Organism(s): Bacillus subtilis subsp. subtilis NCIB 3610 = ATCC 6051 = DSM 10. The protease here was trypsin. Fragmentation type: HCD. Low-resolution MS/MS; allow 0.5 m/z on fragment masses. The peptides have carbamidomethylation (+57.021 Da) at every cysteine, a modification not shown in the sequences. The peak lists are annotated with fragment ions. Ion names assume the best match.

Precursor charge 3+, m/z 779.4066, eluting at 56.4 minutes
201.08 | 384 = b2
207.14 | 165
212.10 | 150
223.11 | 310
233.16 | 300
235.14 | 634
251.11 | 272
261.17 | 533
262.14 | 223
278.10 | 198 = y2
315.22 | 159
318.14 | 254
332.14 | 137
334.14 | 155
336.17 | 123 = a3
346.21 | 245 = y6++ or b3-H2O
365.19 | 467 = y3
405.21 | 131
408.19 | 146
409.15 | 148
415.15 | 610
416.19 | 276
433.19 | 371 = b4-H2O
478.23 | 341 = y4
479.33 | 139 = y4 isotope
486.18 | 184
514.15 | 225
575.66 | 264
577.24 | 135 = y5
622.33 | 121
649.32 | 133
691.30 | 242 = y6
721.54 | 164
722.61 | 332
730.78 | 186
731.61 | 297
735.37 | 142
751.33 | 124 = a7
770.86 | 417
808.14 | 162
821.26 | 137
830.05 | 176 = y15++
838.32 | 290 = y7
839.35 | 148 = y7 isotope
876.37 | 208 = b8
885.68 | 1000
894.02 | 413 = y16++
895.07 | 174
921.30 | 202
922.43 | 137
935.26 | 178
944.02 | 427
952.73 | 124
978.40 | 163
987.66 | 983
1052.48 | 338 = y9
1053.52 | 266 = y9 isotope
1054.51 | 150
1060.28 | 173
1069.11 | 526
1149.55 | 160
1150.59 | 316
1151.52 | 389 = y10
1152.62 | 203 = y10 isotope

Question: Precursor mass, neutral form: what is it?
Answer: 2335.198 Da, from (m/z − 1.00728) × 3.

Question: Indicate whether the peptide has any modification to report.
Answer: Nope.

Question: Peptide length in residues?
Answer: Number of residues: 21.

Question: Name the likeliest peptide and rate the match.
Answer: EAYSVQTPHTAVTLFNVLSMK, probability 0.99

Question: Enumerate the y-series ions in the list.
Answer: y2, y3, y4, y5, y6, y7, y9, y10, y15 and y16.

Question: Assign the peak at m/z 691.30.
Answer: The peak at m/z 691.30 is assigned to y6, which represents the last 6 residues (NVLSMK), charge 1+.

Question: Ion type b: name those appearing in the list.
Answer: b2 and b8.

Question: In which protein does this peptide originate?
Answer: Uncharacterized protein YqjN (yqjN, P54551), residues 283 to 303.